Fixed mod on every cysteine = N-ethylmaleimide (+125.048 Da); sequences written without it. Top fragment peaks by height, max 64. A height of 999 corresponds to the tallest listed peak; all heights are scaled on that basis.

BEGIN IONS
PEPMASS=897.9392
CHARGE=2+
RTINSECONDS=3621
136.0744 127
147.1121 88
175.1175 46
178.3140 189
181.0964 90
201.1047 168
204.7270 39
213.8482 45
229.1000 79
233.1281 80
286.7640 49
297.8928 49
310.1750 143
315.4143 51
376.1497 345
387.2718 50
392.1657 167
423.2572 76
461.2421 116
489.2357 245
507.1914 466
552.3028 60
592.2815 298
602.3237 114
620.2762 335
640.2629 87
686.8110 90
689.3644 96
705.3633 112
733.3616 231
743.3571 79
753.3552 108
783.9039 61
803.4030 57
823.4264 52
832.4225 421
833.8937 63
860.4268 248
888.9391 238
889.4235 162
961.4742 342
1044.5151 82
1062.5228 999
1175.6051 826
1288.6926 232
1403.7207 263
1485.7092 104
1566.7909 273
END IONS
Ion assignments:
  147.1121 y1 +K
  310.1750 y2 +Y
  423.2572 y3 +L
  552.3028 y4 +E
  689.3644 y5 +H
  803.4030 y6 +N
  860.4268 y7 +G
  961.4742 y8 +T
  1062.5228 y9 +T
  1175.6051 y10 +I
  1288.6926 y11 +I
  1403.7207 y12 +D
  1566.7909 y13 +Y
  783.9039 y13(2+)
  832.4225 y14(2+) +P
  229.1000 b2 +MP
  392.1657 b3 +Y
  507.1914 b4 +D
  620.2762 b5 +I
  733.3616 b6 +I
  686.8110 b12(2+)
  1485.7092 b13 +L
  743.3571 b13(2+)
  1044.5151 y9-H2O
  823.4264 y14-H2O(2+)
  201.1047 a2
  592.2815 a5
  705.3633 a6
  888.9391 prec-H2O(2+)
  889.4235 prec-NH3(2+)
  376.1497 internal PYD
  489.2357 internal PYDI
  602.3237 internal PYDII
  136.0744 immonium Y
Assignment: MPYDIITTGNHELYK [99%]
Chemical formula: C81H123N19O25S; Calculated mass: 1793.8658 Da; Mass error: -1.1 ppm; Bonds covered: 14 of 14; Order not fixed by the main ion series: none

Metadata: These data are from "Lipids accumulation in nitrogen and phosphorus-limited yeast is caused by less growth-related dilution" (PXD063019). Species listed for the study: Yarrowia lipolytica and Rhodotorula toruloides. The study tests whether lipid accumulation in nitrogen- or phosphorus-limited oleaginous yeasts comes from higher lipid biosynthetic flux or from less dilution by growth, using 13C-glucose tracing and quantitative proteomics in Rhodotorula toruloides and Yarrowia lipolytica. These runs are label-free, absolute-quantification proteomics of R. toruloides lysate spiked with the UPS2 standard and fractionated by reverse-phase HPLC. Recorded for this sample: strain: IFO0880; material: cells; method: label-free data-dependent acquisition, Orbitrap Fusion Lumos. The digestion used trypsin. Fragmentation technique: HCD.